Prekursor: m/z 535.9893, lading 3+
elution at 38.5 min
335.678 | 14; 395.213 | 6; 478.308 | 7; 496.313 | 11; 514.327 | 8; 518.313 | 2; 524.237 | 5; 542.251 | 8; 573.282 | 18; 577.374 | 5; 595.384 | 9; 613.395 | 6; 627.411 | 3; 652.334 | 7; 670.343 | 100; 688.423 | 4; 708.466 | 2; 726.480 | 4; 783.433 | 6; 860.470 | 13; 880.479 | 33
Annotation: 573.282 = y5 | 670.343 = y6 +P | 335.678 = y6^2 | 783.433 = y7 +L | 880.479 = y8 +P | 514.327 = b5 | 613.395 = b6 +V | 726.480 = b7 +I | 652.334 = y6-H2O | 496.313 = b5-H2O | 595.384 = b6-H2O | 708.466 = b7-H2O | 524.237 = internal-PPAEE
Leading candidate: VLVTTVIPLPPAEEK [90%]
Mods: none; Theoretical neutral mass: 1604.9389 Da; Mass error: +4.5 ppm; Matched intensity: 83%; Cleavages seen: 6 of 14; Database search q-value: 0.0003; Measured neutral mass: 1604.946 Da

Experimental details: In terms of species, the sample is from Arabidopsis thaliana. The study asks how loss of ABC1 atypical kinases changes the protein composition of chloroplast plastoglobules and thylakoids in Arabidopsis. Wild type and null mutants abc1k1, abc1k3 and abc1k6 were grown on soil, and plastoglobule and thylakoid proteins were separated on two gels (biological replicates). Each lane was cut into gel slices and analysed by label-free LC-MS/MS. Experimental condition: strain: Col-0; time: 2.5 weeks growth; medium: soil, 16 hour photoperiod. The proteins had been digested by trypsin. Spectra from Q Exactive.